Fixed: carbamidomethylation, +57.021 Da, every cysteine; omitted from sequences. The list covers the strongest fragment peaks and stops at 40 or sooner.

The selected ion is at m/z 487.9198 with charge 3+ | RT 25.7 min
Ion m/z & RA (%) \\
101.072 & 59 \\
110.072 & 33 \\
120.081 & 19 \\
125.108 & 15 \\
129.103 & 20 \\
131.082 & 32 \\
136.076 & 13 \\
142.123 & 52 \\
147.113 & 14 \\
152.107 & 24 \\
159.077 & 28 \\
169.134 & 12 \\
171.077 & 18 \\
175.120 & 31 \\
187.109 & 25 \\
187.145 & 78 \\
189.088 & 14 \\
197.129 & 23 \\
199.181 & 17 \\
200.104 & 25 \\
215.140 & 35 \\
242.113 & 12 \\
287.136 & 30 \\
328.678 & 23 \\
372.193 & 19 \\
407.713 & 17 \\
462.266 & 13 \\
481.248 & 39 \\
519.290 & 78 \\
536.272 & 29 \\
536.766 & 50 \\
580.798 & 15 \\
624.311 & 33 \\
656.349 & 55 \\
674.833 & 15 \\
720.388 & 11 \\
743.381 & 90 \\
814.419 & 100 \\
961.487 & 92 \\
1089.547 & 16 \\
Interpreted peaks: 101.07 (imm(Q)), 110.07 (imm(H)), 120.08 (imm(F)), 131.08 (int(SA-28)), 159.08 (int(SA)), 171.08 (int(TS-18)), 175.12 (y(1)), 187.15 (a(2)), 189.09 (int(TS)), 197.13 (b(2)-18), 200.10 (int(AQ)), 215.14 (b(2)), 287.14 (int(SAQ)), 328.68 (y(6)(2+)), 372.19 (y(7)(2+)), 407.71 (y(8)(2+)), 462.27 (y(4)), 481.25 (y(9)(2+)), 519.29 (y(5)), 536.27 (y(10)-18(2+)), 536.77 (y(10)-17(2+)), 580.80 (y(11)(2+)), 624.31 (y(12)(2+)), 656.35 (y(6)), 674.83 (y(13)(2+)), 743.38 (y(7)), 814.42 (y(8)), 961.49 (y(9)), 1089.55 (y(10))
Best hit: LTSAQFASHGSSLR (prob. 0.99)
Bonds covered: 11 of 13
Protein match: Vacuolar-sorting protein SNF8 (FUG_LOCUS133118, A0A2H3GJY0)
Protein's organism: Gibberella zeae
Measured neutral mass: 1460.738 Da
Order not shown by the fragments: S11-L13

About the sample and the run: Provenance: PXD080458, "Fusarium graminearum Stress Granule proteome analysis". Biological source: Fusarium graminearum. Sample conditions: extract: stress granule-enriched fraction. Digested with trypsin. Measurements were performed with Q Exactive as the instrument.